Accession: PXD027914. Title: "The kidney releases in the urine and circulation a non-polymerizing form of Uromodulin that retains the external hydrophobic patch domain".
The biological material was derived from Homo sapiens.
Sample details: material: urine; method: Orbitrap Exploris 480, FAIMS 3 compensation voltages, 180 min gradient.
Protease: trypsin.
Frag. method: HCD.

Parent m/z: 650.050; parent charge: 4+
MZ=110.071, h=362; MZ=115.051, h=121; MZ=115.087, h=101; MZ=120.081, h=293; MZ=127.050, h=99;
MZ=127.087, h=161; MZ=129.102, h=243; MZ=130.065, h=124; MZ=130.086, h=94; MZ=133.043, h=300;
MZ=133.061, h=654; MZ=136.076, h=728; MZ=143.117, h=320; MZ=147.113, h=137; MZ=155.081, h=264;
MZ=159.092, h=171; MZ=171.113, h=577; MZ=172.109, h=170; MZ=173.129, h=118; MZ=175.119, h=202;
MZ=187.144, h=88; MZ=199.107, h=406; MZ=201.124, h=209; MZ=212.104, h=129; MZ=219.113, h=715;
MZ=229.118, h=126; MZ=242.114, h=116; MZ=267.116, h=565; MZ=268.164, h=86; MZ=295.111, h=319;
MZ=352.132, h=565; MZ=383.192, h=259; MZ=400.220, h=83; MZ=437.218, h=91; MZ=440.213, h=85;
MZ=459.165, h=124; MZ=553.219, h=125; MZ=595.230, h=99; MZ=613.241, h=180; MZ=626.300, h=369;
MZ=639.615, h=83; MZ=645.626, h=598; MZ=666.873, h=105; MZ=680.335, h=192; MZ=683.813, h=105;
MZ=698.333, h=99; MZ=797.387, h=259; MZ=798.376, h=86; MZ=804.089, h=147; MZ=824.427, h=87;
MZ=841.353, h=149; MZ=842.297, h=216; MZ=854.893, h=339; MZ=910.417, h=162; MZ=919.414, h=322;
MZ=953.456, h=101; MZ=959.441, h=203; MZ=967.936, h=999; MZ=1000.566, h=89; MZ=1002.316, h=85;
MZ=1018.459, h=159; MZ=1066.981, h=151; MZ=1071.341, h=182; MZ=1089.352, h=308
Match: YMGLPTPEDNLDHYRN[+0.9840]STVMSR (95%)
Formula: C110H169N31O38S2
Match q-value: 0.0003
Source protein: Dipeptidyl peptidase 4 (DPP4, P27487)
Taxon: Homo sapiens
Order not fixed by the main ion series: Y1-M2, D9-L11, H13-N16, S17-S21
What each peak is:
mz,ion
110.071,imm. H
136.076,imm. Y
143.117,internal-GL-CO
171.113,internal-GL
173.129,internal-TV-CO
175.119,y1
199.107,internal-PT
201.124,internal-TV
229.118,internal-LD
267.116,a2
268.164,internal-GLP
295.111,b2
352.132,b3
626.300,y10^2
645.626,y16^3
680.335,y6
683.813,y11^2
854.893,y14^2
910.417,y15-H2O^2
919.414,y15^2
967.936,y16^2
1018.459,y17^2
1066.981,y18^2